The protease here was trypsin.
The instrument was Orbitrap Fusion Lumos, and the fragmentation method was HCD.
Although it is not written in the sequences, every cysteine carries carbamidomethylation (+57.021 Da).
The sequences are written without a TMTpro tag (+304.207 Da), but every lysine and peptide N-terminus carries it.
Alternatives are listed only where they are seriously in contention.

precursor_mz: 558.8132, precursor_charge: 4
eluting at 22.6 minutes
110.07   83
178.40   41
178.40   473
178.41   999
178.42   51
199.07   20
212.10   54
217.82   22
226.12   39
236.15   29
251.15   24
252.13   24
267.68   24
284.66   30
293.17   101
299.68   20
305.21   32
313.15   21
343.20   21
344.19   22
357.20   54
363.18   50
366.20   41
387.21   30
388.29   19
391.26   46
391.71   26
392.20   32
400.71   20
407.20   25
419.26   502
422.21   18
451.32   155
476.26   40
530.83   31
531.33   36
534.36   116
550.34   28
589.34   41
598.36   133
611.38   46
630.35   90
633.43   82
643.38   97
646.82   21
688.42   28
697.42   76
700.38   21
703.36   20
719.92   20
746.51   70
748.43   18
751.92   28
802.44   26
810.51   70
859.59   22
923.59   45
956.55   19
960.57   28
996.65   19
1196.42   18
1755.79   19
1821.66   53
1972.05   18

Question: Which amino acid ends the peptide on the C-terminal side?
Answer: Lysine (K).

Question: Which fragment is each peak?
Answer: {"110.07": "imm H", "267.68": "y2-CH4SO^2", "299.68": "y2^2", "305.21": "whole tag", "313.15": "int PNT", "363.18": "int PQH", "391.26": "a1", "419.26": "b1", "451.32": "y1", "476.26": "int PQHL", "530.83": "y6^2", "531.33": "y6^2 iso1", "534.36": "y2-CH4SO", "589.34": "int PQHLL", "598.36": "y2", "611.38": "y8-CH4SO^2", "630.35": "b3", "633.43": "y3-CH4SO", "643.38": "y8^2", "646.82": "b9-NH3^2", "688.42": "int PQHLLV", "697.42": "y3", "703.36": "b10-NH3^2", "746.51": "y4-CH4SO", "810.51": "y4", "859.59": "y5-CH4SO", "923.59": "y5", "996.65": "y6-CH4SO"}

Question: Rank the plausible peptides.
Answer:
* NPNTSEPQHLLVM[Oxidation]K 99%

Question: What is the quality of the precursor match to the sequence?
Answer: Error in ppm: +0.3 (calculated m/z 558.8130).